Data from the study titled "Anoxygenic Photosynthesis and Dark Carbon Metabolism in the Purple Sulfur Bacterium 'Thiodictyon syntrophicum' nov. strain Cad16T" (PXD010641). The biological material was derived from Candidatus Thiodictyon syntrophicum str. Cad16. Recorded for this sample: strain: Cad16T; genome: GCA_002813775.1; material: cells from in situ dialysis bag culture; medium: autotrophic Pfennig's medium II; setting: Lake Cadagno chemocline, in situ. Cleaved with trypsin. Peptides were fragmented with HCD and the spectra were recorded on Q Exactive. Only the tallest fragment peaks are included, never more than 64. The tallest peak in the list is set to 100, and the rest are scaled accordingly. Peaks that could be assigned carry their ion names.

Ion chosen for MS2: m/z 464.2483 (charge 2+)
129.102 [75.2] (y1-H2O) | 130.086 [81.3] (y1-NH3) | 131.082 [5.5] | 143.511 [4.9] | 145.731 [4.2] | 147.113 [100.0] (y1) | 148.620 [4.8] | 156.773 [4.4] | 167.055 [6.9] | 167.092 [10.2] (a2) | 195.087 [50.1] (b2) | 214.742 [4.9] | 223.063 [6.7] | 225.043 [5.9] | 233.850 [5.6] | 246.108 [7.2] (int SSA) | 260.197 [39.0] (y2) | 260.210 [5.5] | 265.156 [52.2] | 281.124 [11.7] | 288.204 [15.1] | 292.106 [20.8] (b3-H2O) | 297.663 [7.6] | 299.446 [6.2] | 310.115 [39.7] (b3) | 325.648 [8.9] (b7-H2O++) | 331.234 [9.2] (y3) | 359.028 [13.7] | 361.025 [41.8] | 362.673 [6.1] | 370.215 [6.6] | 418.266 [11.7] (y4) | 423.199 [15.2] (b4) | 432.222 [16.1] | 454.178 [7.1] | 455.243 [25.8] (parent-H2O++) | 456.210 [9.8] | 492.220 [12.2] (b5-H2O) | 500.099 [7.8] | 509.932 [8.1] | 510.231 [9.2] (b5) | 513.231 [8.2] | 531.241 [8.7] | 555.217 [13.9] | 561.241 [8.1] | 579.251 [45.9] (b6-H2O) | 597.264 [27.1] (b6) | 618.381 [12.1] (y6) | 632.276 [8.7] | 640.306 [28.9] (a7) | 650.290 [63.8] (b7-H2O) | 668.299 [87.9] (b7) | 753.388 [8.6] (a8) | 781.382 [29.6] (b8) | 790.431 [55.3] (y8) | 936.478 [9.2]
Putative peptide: HGDLSSALK
Assignment confidence: 99%
Bond coverage: 8 of 8; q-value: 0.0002; Protein match: Cytochrome C (THSYN_17280, A0A2K8UAB1); Location: 207-215; Taxon: Candidatus Thiodictyon; Order not shown by the fragments: none